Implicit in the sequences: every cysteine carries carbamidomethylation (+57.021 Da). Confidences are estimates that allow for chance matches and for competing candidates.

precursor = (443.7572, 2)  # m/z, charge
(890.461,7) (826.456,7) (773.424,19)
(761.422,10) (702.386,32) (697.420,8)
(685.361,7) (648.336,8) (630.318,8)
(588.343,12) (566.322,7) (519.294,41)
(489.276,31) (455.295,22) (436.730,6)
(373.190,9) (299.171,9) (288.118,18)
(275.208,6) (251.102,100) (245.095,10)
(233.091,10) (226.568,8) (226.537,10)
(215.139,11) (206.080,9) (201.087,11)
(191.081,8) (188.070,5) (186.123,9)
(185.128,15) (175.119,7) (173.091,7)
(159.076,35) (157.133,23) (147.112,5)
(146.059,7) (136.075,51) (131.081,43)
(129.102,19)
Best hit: LANVSINR
Match confidence: almost certain
Could also be: nothing close
Calculated mass: 885.5032 Da; Precursor mass error: -3.8 ppm; Cleavages seen: 5 of 7; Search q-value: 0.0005; From protein: Large ribosomal subunit protein bL20 (rplT, H9UA49); Residues the ladder does not order: S5-N7
Annotation:
  702.386 y6
  489.276 y4
  157.133 a2
  773.424 y7
  185.128 b2
  588.343 y5
  299.171 b3
  175.119 y1
  685.361 y6-NH3
Probable second peptide in the scan: DYSAELEPM[+15.9949]KK, charge 3, m/z 442.88; its peaks: y1 147.112, y2 275.208, y4 519.294, y5 648.336, y6 761.422, y7 890.461

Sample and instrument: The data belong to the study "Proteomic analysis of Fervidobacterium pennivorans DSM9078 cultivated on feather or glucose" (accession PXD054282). The sample is from Fervidobacterium pennivorans DSM 9078. Sample details: strain: DSM 9078; genome: CP003260. Proteolysis: trypsin. The mass spectrometer used for acquisition was Orbitrap Exploris 480.